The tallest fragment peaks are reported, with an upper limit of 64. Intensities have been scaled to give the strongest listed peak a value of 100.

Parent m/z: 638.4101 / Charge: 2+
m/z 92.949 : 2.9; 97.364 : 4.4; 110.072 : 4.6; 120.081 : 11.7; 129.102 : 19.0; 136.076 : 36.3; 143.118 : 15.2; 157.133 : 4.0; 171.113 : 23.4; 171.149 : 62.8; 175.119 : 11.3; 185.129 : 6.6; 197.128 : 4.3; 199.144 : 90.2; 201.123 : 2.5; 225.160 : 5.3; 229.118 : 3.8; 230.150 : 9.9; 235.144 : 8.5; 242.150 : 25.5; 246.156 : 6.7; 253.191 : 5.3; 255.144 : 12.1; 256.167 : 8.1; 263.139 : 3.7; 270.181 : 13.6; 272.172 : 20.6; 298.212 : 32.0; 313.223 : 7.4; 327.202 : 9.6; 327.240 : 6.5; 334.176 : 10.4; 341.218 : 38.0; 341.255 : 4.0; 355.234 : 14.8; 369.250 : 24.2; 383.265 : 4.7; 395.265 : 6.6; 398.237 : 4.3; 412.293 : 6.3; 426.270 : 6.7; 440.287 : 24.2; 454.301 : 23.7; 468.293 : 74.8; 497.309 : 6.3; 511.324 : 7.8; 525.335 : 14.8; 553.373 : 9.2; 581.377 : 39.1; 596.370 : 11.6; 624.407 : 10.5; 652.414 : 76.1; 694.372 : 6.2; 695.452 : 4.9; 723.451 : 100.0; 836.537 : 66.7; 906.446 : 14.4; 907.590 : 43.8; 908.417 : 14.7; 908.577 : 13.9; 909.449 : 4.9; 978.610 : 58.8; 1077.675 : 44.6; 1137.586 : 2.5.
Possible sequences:
1) VVVAALAALPVPR (confidence 99%)
Chemical formula: C60H106N16O14 | Monoisotopic mass: 1274.8074 Da | Error: -1.4 ppm | Explained intensity: 73% | Cleavages seen: 10 of 12 | Residues the ladder does not order: P10-V11
Identified fragments: 175.12 y1 +R | 272.17 y2 +P | 468.29 y4 +PV | 581.38 y5 +L | 652.41 y6 +A | 723.45 y7 +A | 836.54 y8 +L | 978.61 y10 +AA | 1077.68 y11 +V | 199.14 b2 +VV | 298.21 b3 +V | 369.25 b4 +A | 440.29 b5 +A | 553.37 b6 +L | 624.41 b7 +A | 255.14 y2-NH3 | 171.15 a2 | 341.26 a4 | 412.29 a5 | 143.12 int VA-CO | 157.13 int AL-CO | 171.11 int VA | 185.13 int AL | 197.13 int PV | 242.15 int VAA | 256.17 int AAL | 270.18 int VVA | 327.20 int AALA | 341.22 int VVAA | 355.23 int VAAL

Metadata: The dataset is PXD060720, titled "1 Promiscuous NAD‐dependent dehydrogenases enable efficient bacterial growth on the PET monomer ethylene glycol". The sample comes from Paracoccus denitrificans SD1. The protease used was trypsin. Tandem mass spectra were obtained on Orbitrap Exploris 480 by means of HCD fragmentation.